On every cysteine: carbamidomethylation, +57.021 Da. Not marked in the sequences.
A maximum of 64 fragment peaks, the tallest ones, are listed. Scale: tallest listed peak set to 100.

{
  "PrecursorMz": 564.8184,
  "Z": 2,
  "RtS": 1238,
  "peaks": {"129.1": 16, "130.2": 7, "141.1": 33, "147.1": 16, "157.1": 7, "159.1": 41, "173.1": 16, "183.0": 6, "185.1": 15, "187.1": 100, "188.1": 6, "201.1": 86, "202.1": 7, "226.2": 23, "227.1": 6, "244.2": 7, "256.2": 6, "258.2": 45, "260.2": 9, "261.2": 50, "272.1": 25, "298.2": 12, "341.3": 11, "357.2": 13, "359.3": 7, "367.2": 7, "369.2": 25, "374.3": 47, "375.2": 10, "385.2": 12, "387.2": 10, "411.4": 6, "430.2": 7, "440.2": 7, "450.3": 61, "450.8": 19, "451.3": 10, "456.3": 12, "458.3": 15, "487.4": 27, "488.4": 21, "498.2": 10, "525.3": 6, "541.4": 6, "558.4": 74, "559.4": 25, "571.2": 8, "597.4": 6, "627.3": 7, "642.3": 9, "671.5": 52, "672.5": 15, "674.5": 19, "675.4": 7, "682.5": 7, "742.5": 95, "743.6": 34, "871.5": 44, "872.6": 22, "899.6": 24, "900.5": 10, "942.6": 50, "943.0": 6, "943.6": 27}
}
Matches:
1. GEAEAIAIINK: very high, 99%
Modifications: none | Explained intensity: 61% | Bond coverage: 9 of 10 | Protein match: Band 7 protein (Nmar_0825, A9A5L0) | Protein positions: 238-248 | Protein's organism: Nitrosopumilus maritimus | Residues whose order the peaks leave open: G1-E2
Ion assignments: 129.1 (y1-H2O), 147.1 (y1), 159.1 (a2), 187.1 (b2), 244.2 (y2-NH3), 258.2 (b3), 261.2 (y2), 357.2 (y3-NH3), 359.3 (a4), 369.2 (b4-H2O), 374.3 (y3), 375.2 (y3+i), 387.2 (b4), 430.2 (a5), 440.2 (b5-H2O), 458.3 (b5), 487.4 (y4), 541.4 (y5-NH3), 558.4 (y5), 559.4 (y5+i), 571.2 (b6), 642.3 (b7), 671.5 (y6), 672.5 (y6+i), 742.5 (y7), 743.6 (y7+i), 871.5 (y8), 872.6 (y8+i), 942.6 (y9)

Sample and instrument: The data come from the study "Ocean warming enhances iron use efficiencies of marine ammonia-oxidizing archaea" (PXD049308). Biological source: Nitrosopumilus maritimus SCM1. Digest: trypsin. Mass spectrometer used: Orbitrap Fusion. Fragments were measured at unit resolution, so match them within 0.5 m/z.